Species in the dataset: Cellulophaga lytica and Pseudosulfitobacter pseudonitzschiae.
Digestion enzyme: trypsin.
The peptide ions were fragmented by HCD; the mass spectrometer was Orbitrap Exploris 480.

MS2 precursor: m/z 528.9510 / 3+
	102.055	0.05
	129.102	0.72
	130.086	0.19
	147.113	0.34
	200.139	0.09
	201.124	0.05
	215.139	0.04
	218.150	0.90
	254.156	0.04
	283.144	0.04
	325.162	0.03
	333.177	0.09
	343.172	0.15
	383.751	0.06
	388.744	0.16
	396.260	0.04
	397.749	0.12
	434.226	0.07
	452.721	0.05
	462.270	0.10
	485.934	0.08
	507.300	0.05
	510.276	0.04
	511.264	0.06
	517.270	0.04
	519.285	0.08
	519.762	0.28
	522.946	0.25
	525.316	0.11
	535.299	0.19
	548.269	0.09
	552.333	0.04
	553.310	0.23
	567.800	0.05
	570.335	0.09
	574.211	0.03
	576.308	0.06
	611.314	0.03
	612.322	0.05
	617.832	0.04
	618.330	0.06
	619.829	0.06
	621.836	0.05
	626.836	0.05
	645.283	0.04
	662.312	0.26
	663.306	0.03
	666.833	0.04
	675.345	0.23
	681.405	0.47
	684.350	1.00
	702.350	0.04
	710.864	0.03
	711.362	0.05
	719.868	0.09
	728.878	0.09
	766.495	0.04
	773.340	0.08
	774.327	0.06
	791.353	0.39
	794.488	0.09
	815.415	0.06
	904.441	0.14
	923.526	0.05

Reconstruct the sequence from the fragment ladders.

A neutral mass of 1583.831 Da follows from the precursor at m/z 528.9510 with charge 3+.

y series, read from the C-terminus, starting from water plus a proton (19.018):
y1 147.113: +128.095 = K
y2 218.150: +71.037 = A
y3 333.177: +115.027 = D
y4 434.226: +101.049 = T
y5 548.269: +114.043 = N
y6 662.312: +114.043 = N
y7 791.353: +129.041 = E
y8 904.441: +113.088 = L/I
Gap from the last y ion to MH+: 680.40 = a gap of unknown composition

b-ion series, N-terminus onward, starting at 1.007 (a proton):
b 343.172: +342.165 = a gap, perhaps R + W
b 553.310: +210.138 = a gap, perhaps L/I + P
b 681.405: +128.095 = K
b 794.488: +113.083 = L/I
b 923.526: +129.038 = E

What the steps support is [gap 342.165][gap 210.138]KLENNTDAK; they leave the rest open. Each L may be isoleucine.

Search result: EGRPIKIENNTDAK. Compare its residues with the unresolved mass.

EGR weighs 342.165, for the gap of 342.165.
PI weighs 210.137, for the gap of 210.138.
Total: 1583.827 Da calculated, 1583.831 Da from the precursor.

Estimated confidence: very strong, 99%
Assignments: a1 (102.055), y1-H2O (129.102), y1-NH3 (130.086), y1 (147.113), y2-H2O (200.139), y2-NH3 (201.124), y2 (218.150), b3-H2O (325.162), y3 (333.177), b3 (343.172), b7-H2O^2 (388.744), b7^2 (397.749), y4 (434.226), y8^2 (452.721), b8^2 (462.270), y13^3 (485.934), precursor-H2O^3 (522.946), a5 (525.316), b5-H2O (535.299), y5 (548.269), b5 (553.310), b10-NH3^2 (567.800), b10^2 (576.308), b11-H2O^2 (617.832), b11-H2O^2 iso1 (618.330), y11^2 (621.836), b11^2 (626.836), y6-NH3 (645.283), y6 (662.312), b12-H2O^2 (675.345), b6 (681.405), b12^2 (684.350), b13-H2O^2 (710.864), b13-H2O^2 iso1 (711.362), b13^2 (719.868), a7 (766.495), y7-H2O (773.340), y7-NH3 (774.327), y7 (791.353), b7 (794.488), y8 (904.441), b8 (923.526)